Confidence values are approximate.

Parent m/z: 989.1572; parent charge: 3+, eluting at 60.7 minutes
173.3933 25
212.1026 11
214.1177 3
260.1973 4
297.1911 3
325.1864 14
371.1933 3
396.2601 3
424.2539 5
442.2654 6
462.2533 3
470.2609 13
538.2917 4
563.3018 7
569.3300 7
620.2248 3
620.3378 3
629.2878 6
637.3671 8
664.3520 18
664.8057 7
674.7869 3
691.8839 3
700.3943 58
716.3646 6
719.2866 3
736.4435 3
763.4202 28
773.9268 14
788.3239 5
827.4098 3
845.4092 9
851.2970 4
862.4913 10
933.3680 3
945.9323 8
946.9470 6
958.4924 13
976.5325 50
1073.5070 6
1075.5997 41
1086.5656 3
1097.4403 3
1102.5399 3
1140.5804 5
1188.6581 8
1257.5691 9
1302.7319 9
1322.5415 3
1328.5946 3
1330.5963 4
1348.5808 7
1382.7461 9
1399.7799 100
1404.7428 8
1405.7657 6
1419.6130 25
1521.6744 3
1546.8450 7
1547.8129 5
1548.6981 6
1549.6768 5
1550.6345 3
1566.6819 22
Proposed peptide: ALEGVVM[Oxidation]ELDDC[Carbamidomethyl]AFPNLVNVVTTSDLK - 0.99
Modified residues: oxidation on M7 and carbamidomethylation on C12
Calculated mass: 2964.4460 Da
Explained intensity: 75%
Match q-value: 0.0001
Protein: Malate dehydrogenase (mdh, A0A0D8FV66)
Position in protein: 49-75
Organism: Ferrimicrobium acidiphilum
Measured neutral mass: 2964.450 Da
Residues the ladder does not order: A1-G4, D10-C12, N16-L17, S24-D25, L26-K27
Marked peaks:
  212.1026 int(PN)
  214.1177 int(VN)
  260.1973 y2
  325.1864 int(PNL)
  371.1933 b4
  424.2539 int(PNLV)
  442.2654 a5
  462.2533 y4
  470.2609 b5
  563.3018 y5
  569.3300 b6
  637.3671 int(PNLVNV)
  664.3520 y6
  691.8839 y13-NH3 2+
  700.3943 y13 2+
  716.3646 b7
  763.4202 y7
  773.9268 y14 2+
  845.4092 b8
  862.4913 y8
  958.4924 b9
  976.5325 y9
  1075.5997 y10
  1302.7319 y12
  1348.5808 b12
  1382.7461 y13-NH3
  1399.7799 y13
  1419.6130 b13
  1546.8450 y14
  1566.6819 b14

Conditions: Organism(s): Ferrimicrobium acidiphilum DSM 19497. Experimental condition: run type: fraction series; strain: DSM 19497; material: cells; fraction: basic reverse phase fraction 12. The proteins had been digested by trypsin. Mass spectrometer Orbitrap Fusion, fragmentation HCD.